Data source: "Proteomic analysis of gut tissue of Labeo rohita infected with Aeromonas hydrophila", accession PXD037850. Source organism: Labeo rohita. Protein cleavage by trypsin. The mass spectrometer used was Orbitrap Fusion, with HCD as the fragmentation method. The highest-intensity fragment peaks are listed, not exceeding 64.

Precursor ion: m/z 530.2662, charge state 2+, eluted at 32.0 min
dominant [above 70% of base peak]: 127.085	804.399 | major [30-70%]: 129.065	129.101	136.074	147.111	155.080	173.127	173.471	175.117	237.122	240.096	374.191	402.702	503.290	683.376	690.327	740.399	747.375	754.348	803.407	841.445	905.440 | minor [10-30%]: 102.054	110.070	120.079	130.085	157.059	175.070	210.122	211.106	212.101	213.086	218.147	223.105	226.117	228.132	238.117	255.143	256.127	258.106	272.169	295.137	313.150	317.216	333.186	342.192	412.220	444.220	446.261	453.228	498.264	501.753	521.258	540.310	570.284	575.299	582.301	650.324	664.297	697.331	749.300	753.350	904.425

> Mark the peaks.
175.117 = y1 +R, 333.186 = y3 +TG, 503.290 = y5 +GL, 650.324 = y6 +M[Oxidation], 747.375 = y7 +P, 374.191 = y7^2+, 804.399 = y8 +G, 402.702 = y8^2+, 905.440 = y9 +T, 453.228 = y9^2+, 501.753 = y10^2+ +P, 155.080 = b2 +GP, 256.127 = b3 +T, 313.150 = b4 +G, 683.376 = y7-CH4SO, 342.192 = y7-CH4SO^2+, 740.399 = y8-CH4SO, 841.445 = y9-CH4SO, 444.220 = y9-H2O^2+, 238.117 = b3-H2O, 295.137 = b4-H2O, 127.085 = a2, 228.132 = a3, 498.264 = p-CH4SO^2+, 521.258 = p-H2O^2+

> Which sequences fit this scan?
GPTGPM[Oxidation]GLTGR
Estimated probability: 0.95
Lower-ranked matches: GPTGP[Oxidation]MGLTGR (prob. 0.05)